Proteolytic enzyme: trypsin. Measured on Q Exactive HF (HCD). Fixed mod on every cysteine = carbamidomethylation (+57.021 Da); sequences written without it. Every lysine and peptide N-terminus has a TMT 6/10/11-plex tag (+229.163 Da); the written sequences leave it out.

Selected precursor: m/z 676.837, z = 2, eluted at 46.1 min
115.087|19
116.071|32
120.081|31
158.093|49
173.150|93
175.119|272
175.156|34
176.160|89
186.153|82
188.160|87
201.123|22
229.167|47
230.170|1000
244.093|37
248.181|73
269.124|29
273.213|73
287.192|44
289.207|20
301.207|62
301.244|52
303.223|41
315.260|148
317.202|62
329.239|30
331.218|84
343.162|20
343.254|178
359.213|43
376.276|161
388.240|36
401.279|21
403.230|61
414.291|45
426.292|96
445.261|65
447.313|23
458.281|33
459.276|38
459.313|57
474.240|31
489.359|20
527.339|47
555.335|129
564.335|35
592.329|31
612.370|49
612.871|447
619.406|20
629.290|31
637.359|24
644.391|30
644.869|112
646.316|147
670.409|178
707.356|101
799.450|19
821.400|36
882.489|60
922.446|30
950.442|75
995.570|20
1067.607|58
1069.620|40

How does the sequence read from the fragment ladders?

The neutral mass is 1351.659 Da for the 2+ precursor at m/z 676.837.

Stepping through the y ions from the C-terminus, beginning from water plus a proton (19.018):
y1 175.119: +156.101 = R
y3 403.230: +228.111 = a gap that fits D + L/I, or E + V, or M + P (order open)
y5 646.316: +243.086 = a gap that fits D + Q, or E + N, or G + W (order open)
Step from the last y ion to MH+: 706.35 = unidentified residues

With a proton (1.007) as the starting point, the b ladder from the N-terminus reads:
b1 331.218: +330.211 = T with the terminal +229.16
b2 445.261: +114.043 = N
b3 592.329: +147.068 = F
b4 707.356: +115.027 = D
b5 821.400: +114.044 = N
b6 950.442: +129.042 = E
MH+ minus water minus the last b ion: 384.21 = unidentified residues

Result: TNFDNE<gap 228.111>R, incomplete where a mass is shown.

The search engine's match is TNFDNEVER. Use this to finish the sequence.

228.111 Da is VE, whose residues add up to 228.111.
Its calculated mass is 1351.657 Da, and the precursor gives 1351.659.

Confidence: 99%
Annotation:
175.119,y1
403.230,y3
646.316,y5
331.218,b1
445.261,b2
592.329,b3
707.356,b4
821.400,b5
950.442,b6
158.093,y1-NH3
629.290,y5-NH3
303.223,a1
564.335,a3
922.446,a6
343.162,internal-NEV
120.081,imm F
230.170,intact tag